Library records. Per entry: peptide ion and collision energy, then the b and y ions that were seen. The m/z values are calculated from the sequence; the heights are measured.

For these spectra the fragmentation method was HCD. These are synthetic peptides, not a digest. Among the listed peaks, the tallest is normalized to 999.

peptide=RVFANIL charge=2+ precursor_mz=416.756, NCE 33
132.102 ; intensité 200 = y1
245.186 ; intensité 30 = y2
256.177 ; intensité 30 = b2
403.245 ; intensité 160 = b3
474.282 ; intensité 180 = b4
588.325 ; intensité 999 = b5
701.409 ; intensité 100 = b6

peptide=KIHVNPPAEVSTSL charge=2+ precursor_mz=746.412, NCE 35
110.071 ; intensité 180 = immonium H
132.102 ; intensité 220 = y1
219.134 ; intensité 999 = y2
242.186 ; intensité 60 = b2
320.182 ; intensité 140 = y3
379.245 ; intensité 170 = b3
393.735 ; intensité 150 = b7^2
407.214 ; intensité 40 = y4
429.253 ; intensité 280 = b8^2
478.314 ; intensité 330 = b4
493.775 ; intensité 859 = b9^2
506.282 ; intensité 20 = y5
543.309 ; intensité 310 = b10^2
586.825 ; intensité 110 = b11^2
592.357 ; intensité 619 = b5
637.349 ; intensité 30 = b12^2
680.865 ; intensité 20 = b13^2
689.409 ; intensité 140 = b6
786.462 ; intensité 20 = b7
803.415 ; intensité 20 = y8
857.499 ; intensité 210 = b8
900.467 ; intensité 310 = y9
986.542 ; intensité 789 = b9
1014.510 ; intensité 20 = y10
1085.610 ; intensité 280 = b10
1172.642 ; intensité 100 = b11
1273.690 ; intensité 30 = b12

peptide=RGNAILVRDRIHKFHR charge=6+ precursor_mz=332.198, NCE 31
156.593 ; intensité 130 = y2^2
164.590 ; intensité 20 = b3^2
175.119 ; intensité 929 = y1
214.130 ; intensité 579 = b2
230.127 ; intensité 100 = y3^2
294.174 ; intensité 130 = y4^2
312.178 ; intensité 629 = y2
328.173 ; intensité 380 = b3
331.867 ; intensité 40 = y7^3
362.704 ; intensité 70 = y5^2
399.210 ; intensité 999 = b4
455.265 ; intensité 170 = y10^3
459.246 ; intensité 749 = y3
492.960 ; intensité 529 = y11^3
497.296 ; intensité 50 = y7^2
530.655 ; intensité 100 = y12^3
554.334 ; intensité 20 = y13^3
554.810 ; intensité 40 = y8^2
587.341 ; intensité 180 = y4
724.400 ; intensité 30 = y5

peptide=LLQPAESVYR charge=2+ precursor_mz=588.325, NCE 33
175.119 ; intensité 40 = y1
227.175 ; intensité 120 = b2
338.182 ; intensité 40 = y2
355.234 ; intensité 40 = b3
411.211 ; intensité 60 = y7^2
437.251 ; intensité 20 = y3
524.283 ; intensité 150 = y4
653.325 ; intensité 50 = y5
724.362 ; intensité 90 = y6
821.415 ; intensité 999 = y7
949.474 ; intensité 130 = y8
1062.558 ; intensité 10 = y9

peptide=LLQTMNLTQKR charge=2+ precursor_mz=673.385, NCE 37
175.119 ; intensité 589 = y1
227.175 ; intensité 232 = b2
303.214 ; intensité 54 = y2
355.234 ; intensité 89 = b3
431.272 ; intensité 89 = y3
496.271 ; intensité 89 = y8^2
532.320 ; intensité 285 = y4
616.843 ; intensité 54 = y10^2
645.404 ; intensité 232 = y5
759.447 ; intensité 500 = y6
890.488 ; intensité 518 = y7
991.535 ; intensité 999 = y8
1119.594 ; intensité 553 = y9
1232.678 ; intensité 18 = y10

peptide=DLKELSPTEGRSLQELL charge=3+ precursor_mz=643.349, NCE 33
132.102 ; intensité 999 = y1
229.118 ; intensité 200 = b2
245.186 ; intensité 490 = y2
343.690 ; intensité 20 = b6^2
357.213 ; intensité 140 = b3
374.229 ; intensité 30 = y3
392.216 ; intensité 40 = b7^2
442.740 ; intensité 20 = b8^2
458.267 ; intensité 170 = y8^2
486.256 ; intensité 460 = b4
502.287 ; intensité 20 = y4
507.261 ; intensité 20 = b9^2
599.340 ; intensité 330 = b5
613.822 ; intensité 40 = b11^2
657.338 ; intensité 50 = b12^2
686.372 ; intensité 320 = b6
713.880 ; intensité 150 = b13^2
777.910 ; intensité 300 = b14^2
842.431 ; intensité 639 = b15^2
850.465 ; intensité 30 = y15^2
858.504 ; intensité 20 = y7
884.472 ; intensité 30 = b8
898.973 ; intensité 60 = b16^2
915.526 ; intensité 30 = y8
1013.515 ; intensité 10 = b9
1044.568 ; intensité 30 = y9

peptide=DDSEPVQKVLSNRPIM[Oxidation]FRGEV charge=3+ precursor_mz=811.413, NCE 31
231.061 ; intensité 615 = b2
318.093 ; intensité 589 = b3
447.136 ; intensité 256 = b4
460.251 ; intensité 77 = y4
544.189 ; intensité 128 = b5
560.800 ; intensité 154 = y9^2
617.822 ; intensité 128 = y10^2
643.257 ; intensité 128 = b6
661.338 ; intensité 410 = y11^2
717.880 ; intensité 743 = y12^2
767.414 ; intensité 999 = y13^2
771.316 ; intensité 77 = b7
831.461 ; intensité 768 = y14^2
895.491 ; intensité 691 = y15^2
945.025 ; intensité 205 = y16^2
993.551 ; intensité 947 = y17^2
998.479 ; intensité 128 = b9
1058.073 ; intensité 51 = y18^2
1101.589 ; intensité 26 = y19^2
1111.563 ; intensité 51 = b10